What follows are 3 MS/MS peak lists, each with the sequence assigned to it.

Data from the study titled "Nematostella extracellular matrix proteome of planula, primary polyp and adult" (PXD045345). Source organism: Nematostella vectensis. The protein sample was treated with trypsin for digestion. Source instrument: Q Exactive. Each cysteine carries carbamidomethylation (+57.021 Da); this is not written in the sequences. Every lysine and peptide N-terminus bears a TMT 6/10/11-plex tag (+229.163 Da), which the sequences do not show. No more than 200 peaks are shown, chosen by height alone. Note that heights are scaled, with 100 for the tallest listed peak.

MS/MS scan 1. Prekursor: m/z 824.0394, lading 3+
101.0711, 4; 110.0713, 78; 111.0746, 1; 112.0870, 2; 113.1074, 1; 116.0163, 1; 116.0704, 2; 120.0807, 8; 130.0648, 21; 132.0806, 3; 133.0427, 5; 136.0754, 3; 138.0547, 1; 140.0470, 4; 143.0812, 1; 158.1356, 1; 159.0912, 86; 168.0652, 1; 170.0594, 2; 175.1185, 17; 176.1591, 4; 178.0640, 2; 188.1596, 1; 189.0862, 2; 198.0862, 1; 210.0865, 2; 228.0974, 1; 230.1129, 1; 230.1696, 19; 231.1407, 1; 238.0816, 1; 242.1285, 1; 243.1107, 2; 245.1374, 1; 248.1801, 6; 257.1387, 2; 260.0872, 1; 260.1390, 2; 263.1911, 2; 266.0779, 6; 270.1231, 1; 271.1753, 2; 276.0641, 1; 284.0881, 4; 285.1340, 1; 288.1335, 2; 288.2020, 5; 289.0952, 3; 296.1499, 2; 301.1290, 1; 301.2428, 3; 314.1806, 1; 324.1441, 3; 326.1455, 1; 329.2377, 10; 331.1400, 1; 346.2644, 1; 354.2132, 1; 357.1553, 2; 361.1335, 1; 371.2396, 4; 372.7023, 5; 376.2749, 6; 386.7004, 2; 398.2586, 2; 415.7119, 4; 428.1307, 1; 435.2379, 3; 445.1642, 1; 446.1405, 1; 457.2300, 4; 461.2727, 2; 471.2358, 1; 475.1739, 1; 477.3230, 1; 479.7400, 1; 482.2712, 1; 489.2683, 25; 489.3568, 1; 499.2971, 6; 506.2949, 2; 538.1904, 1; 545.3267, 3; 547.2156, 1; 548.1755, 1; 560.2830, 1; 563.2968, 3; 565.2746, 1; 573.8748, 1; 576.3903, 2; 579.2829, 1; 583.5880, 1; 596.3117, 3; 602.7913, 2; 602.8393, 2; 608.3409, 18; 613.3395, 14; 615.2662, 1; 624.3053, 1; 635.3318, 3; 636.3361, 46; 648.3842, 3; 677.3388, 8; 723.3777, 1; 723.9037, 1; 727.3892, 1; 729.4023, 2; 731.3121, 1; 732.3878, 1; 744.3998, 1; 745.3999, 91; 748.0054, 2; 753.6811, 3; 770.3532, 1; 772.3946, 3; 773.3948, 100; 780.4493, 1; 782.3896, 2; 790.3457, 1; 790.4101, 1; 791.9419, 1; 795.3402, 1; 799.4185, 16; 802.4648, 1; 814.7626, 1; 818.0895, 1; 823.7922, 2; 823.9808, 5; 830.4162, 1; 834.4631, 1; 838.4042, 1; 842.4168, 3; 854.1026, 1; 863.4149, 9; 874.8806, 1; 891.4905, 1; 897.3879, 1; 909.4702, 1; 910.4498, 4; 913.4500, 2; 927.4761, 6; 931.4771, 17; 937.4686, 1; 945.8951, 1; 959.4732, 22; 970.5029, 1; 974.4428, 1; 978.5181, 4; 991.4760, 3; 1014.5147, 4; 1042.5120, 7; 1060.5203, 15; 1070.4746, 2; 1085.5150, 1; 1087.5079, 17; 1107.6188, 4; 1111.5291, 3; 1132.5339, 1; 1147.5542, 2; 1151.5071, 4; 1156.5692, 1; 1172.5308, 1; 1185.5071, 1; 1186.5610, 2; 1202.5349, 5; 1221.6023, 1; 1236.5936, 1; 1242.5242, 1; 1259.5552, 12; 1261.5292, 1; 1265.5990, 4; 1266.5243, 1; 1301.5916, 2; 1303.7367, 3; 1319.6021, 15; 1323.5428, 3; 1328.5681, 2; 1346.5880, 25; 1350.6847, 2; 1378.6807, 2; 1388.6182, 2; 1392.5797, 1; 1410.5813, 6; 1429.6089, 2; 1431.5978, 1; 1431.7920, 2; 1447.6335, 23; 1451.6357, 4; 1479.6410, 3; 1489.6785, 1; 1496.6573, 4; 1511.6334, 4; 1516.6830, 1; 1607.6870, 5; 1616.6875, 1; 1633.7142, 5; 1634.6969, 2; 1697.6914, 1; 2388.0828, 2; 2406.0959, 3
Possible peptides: {"VCFHWTSGDCQWNQM[Oxidation]IR": "99%"}
Precursor mass error: -0.6 ppm; Explained intensity: 77%; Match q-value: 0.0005
Ion assignments: 773.3948 (b4), 745.3999 (a4), 159.0912 (W immonium), 110.0713 (H immonium), 636.3361 (b3), 1346.5880 (y11-CH4SO), 489.2683 (b2), 1447.6335 (y12-CH4SO), 959.4732 (b5), 230.1696 (cleaved tag), 608.3409 (a3), 175.1185 (y1), 1087.5079 (y8-CH4SO), 931.4771 (a5), 799.4185 (y6-CH4SO), 1319.6021 (b9), 1060.5203 (b6), 613.3395 (y5-CH4SO), 1259.5552 (y10-CH4SO), 329.2377 (b1), 863.4149 (y6), 677.3388 (y5), 120.0807 (F immonium), 1042.5120 (b6-H2O), 927.4761 (y7-CH4SO), 499.2971 (y4-CH4SO), 1410.5813 (y11), 1607.6870 (b11), 288.2020 (y2), 1633.7142 (y13-CH4SO), 133.0427 (C(cam) immonium), 1202.5349 (y9-CH4SO), 1451.6357 (a10), 101.0711 (Q immonium), 1151.5071 (y8), 371.2396 (y3-CH4SO), 1511.6334 (y12), 289.0952 (internal CQ), 563.2968 (y4), 301.2428 (a1), 1323.5428 (y10), 435.2379 (y3), 324.1441 (internal HW), 1479.6410 (b10), 991.4760 (y7), 288.1335 (internal WT), 1147.5542 (b7), 1301.5916 (b9-H2O), 260.1390 (internal WT-CO), 257.1387 (internal FH-CO), 296.1499 (internal HW-CO), 461.2727 (a2), 189.0862 (internal TS), 602.7913 (b8(2+)), 271.1753 (y2-NH3), 112.0870 (R-NH3 immonium), 1186.5610 (b8-H2O), 445.1642 (internal CFH), 565.2746 (b7-H2O(2+)), 111.0746 (H immonium M+1), 795.3402 (b11-H2O(2+)), 260.0872 (internal SGD), 270.1231 (internal WT-H2O), 285.1340 (internal FH), 731.3121 (b10-H2O(2+)), 897.3879 (b12(2+)), 945.8951 (b13-NH3(2+)), 361.1335 (internal TSGD), 1266.5243 (y9), 276.0641 (internal DC), 301.1290 (internal WN), 471.2358 (b5-H2O(2+)), 974.4428 (y7-NH3), 1392.5797 (y11-H2O), 475.1739 (internal CQW)

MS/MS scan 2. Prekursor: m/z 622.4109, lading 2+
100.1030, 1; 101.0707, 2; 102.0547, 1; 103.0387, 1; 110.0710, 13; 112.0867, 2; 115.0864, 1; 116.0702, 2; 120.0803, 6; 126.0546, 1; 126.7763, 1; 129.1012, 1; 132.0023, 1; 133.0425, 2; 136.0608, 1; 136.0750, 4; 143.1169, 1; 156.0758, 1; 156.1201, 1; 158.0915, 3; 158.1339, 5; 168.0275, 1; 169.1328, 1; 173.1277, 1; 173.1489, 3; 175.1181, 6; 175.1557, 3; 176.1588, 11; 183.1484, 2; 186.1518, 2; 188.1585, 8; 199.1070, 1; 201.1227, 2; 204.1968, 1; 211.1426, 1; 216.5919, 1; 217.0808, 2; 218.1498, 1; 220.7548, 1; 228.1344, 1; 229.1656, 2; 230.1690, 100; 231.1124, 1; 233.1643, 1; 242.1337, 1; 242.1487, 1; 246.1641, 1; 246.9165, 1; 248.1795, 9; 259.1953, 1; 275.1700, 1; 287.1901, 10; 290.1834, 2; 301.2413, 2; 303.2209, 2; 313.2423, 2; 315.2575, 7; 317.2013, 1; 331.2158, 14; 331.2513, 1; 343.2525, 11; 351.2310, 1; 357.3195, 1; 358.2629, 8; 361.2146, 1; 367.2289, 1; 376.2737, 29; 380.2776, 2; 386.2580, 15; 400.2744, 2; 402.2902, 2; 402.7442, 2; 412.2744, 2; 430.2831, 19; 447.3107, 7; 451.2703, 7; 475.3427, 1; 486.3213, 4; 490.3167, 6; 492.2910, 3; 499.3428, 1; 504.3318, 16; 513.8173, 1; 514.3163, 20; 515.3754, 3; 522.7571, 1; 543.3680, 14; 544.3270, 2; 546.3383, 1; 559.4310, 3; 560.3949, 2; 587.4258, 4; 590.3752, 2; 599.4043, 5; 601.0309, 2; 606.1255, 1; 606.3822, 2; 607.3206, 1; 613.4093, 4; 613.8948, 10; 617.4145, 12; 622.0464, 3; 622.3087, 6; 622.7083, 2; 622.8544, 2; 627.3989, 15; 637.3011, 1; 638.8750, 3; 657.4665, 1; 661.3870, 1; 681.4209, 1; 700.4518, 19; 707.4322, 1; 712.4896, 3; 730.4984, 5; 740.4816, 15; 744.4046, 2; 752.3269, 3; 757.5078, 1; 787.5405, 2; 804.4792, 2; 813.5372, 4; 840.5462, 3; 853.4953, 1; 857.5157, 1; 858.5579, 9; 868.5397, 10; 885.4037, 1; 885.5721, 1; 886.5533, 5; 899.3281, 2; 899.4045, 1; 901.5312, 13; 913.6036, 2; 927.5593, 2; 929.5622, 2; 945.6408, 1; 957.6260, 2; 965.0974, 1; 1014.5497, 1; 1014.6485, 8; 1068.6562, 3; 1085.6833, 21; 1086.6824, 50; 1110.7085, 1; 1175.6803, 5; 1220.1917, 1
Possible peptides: {"GVQLLQK": "99%"}
Precursor mass error: +0.6 ppm; Explained intensity: 40%; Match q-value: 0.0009; Source protein: Uncharacterized protein (NEMVEDRAFT_v1g199564, A7RN39)
Ion assignments: 230.1690 (cleaved tag), 376.2737 (y1), 514.3163 (b3), 504.3318 (y2), 386.2580 (b2), 627.3989 (b4), 740.4816 (b5), 617.4145 (y3), 287.1901 (b1), 613.8948 (precursor-NH3(2+)), 868.5397 (b6), 858.5579 (y5), 358.2629 (a2), 730.4984 (y4), 599.4043 (y3-H2O), 486.3213 (a3), 840.5462 (a6), 712.4896 (y4-H2O), 957.6260 (y6), 101.0707 (Q immonium), 259.1953 (a1)

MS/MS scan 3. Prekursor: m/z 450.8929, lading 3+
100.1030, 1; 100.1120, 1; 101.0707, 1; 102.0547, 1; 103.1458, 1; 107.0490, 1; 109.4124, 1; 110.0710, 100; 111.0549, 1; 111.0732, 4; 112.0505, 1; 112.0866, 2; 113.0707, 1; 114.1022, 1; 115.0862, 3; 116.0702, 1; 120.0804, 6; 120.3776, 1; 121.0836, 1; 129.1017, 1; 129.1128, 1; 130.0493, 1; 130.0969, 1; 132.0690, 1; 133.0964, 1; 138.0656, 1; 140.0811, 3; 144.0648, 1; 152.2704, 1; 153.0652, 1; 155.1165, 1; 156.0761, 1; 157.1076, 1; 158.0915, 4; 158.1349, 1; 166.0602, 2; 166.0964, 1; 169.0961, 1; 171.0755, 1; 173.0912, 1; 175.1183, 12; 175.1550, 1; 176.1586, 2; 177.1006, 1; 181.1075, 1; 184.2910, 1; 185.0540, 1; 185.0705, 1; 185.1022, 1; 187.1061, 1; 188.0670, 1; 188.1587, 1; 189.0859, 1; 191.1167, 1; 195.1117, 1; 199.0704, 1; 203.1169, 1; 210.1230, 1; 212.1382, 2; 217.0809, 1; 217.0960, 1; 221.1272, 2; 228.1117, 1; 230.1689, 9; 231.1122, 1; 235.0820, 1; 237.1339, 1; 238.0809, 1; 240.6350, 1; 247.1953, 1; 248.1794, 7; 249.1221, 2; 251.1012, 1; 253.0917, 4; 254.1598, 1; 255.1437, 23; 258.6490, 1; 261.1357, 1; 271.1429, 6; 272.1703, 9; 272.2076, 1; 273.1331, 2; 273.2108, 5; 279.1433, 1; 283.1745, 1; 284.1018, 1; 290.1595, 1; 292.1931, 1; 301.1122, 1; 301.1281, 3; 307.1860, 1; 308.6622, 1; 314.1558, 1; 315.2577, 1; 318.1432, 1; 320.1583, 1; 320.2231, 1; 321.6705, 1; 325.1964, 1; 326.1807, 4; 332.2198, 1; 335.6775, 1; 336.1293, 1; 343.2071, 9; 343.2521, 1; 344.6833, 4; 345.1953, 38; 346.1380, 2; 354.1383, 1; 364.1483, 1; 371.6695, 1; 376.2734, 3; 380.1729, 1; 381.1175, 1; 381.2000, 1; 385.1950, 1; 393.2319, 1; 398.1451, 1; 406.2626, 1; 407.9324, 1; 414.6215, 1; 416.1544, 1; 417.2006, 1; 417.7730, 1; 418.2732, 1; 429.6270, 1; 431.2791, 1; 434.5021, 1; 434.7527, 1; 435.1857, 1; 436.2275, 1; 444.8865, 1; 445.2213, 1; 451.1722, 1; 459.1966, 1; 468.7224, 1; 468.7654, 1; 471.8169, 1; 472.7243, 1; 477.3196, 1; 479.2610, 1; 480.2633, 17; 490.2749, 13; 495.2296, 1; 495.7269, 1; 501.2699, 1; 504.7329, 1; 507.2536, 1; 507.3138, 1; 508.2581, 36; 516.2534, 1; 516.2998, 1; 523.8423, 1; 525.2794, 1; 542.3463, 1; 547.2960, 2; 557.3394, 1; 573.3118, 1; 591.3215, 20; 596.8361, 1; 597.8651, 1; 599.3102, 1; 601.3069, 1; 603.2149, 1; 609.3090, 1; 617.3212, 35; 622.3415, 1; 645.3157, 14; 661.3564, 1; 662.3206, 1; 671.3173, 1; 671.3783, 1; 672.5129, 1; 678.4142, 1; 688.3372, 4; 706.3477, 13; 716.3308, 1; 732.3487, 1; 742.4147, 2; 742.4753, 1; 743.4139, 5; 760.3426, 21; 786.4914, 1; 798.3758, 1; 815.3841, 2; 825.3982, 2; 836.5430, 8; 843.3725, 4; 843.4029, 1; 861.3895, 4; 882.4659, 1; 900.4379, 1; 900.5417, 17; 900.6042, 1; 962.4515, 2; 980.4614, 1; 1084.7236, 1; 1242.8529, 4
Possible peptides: {"DYHDTFAPR": "99%"}
Precursor mass error: +0.1 ppm; Explained intensity: 76%; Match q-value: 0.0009; Source protein: LIM zinc-binding domain-containing protein (NEMVEDRAFT_v1g104924, A7S548)
Ion assignments: 110.0710 (H immonium), 345.1953 (b1), 508.2581 (b2), 617.3212 (a3), 255.1437 (y2-NH3), 760.3426 (b4), 591.3215 (y5), 480.2633 (a2), 645.3157 (b3), 490.2749 (y4), 706.3477 (y6), 175.1183 (y1), 343.2071 (y3), 272.1703 (y2), 230.1689 (cleaved tag), 120.0804 (F immonium), 861.3895 (b5), 688.3372 (y6-H2O), 326.1807 (y3-NH3), 843.3725 (b5-H2O), 253.0917 (internal HD), 111.0732 (H immonium M+1), 158.0915 (y1-NH3), 301.1281 (internal YH), 346.1380 (internal DTF-H2O), 221.1272 (internal TF-CO), 273.1331 (internal YH-CO), 112.0866 (R-NH3 immonium), 825.3982 (y7-H2O), 249.1221 (internal TF), 217.0809 (internal DT), 189.0859 (internal DT-CO), 573.3118 (y5-H2O), 364.1483 (internal DTF), 416.1544 (internal YHD), 254.1598 (y2-H2O), 371.6695 (b4-H2O(2+)), 732.3487 (a4), 157.1076 (y1-H2O), 495.7269 (b6-H2O(2+)), 169.0961 (internal AP), 231.1122 (internal TF-H2O), 320.1583 (internal TFA), 843.4029 (y7), 504.7329 (b6(2+)), 444.8865 (precursor-H2O(3+)), 199.0704 (internal DT-H2O), 129.1128 (R immonium), 354.1383 (internal HDT), 435.1857 (internal DTFA), 325.1964 (y3-H2O), 336.1293 (internal HDT-H2O), 314.1558 (b3-H2O(2+)), 121.0836 (F immonium M+1), 495.2296 (y8-NH3(2+))